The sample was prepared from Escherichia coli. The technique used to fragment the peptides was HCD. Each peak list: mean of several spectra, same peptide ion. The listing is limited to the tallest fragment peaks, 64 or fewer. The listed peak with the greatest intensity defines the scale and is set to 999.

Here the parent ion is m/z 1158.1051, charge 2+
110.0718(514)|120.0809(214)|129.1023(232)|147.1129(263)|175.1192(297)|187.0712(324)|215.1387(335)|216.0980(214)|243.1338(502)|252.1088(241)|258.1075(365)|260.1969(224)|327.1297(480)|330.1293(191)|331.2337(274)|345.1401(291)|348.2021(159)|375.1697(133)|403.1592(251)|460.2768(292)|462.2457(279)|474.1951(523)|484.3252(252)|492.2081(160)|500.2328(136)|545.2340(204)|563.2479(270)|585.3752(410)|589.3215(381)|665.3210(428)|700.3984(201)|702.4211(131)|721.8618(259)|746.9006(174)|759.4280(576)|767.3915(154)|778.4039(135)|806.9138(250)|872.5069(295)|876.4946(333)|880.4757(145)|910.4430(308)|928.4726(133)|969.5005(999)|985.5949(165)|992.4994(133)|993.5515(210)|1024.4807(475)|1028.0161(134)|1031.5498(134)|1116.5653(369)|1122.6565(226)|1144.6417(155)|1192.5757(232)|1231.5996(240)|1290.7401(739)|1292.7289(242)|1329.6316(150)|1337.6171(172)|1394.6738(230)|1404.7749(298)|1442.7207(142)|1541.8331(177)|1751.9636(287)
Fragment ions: 147.1129 (y1 +K) | 260.1969 (y2 +L) | 331.2337 (y3 +A) | 460.2768 (y4 +E) | 589.3215 (y5 +E) | 759.4280 (y7 +GI) | 872.5069 (y8 +I) | 985.5949 (y9 +L) | 1122.6565 (y10 +H) | 1290.7401 (y12 +PA) | 187.0712 (b2 +DA) | 258.1075 (b3 +A) | 345.1401 (b4 +S) | 492.2081 (b5 +F) | 563.2479 (b6 +A) | 910.4430 (b9 +PLH) | 928.4726 (b18^2) | 129.1023 (y1-H2O) | 327.1297 (b4-H2O) | 474.1951 (b5-H2O) | 545.2340 (b6-H2O) | 215.1387 (int IE-CO) | 243.1338 (int IE) | 330.1293 (int EEA) | 348.2021 (int PLH) | 110.0718 (immonium H) | 120.0809 (immonium F)
Match: DAASFAPLHN[Deamidated]PAHLIGIEEALK (secure, 99%)
From protein: Acetate kinase (ackA, P0A6A3); Taxon: Escherichia coli; Stretches of unproven order: D1-A2, P7-H9, P11-A12, G16-I17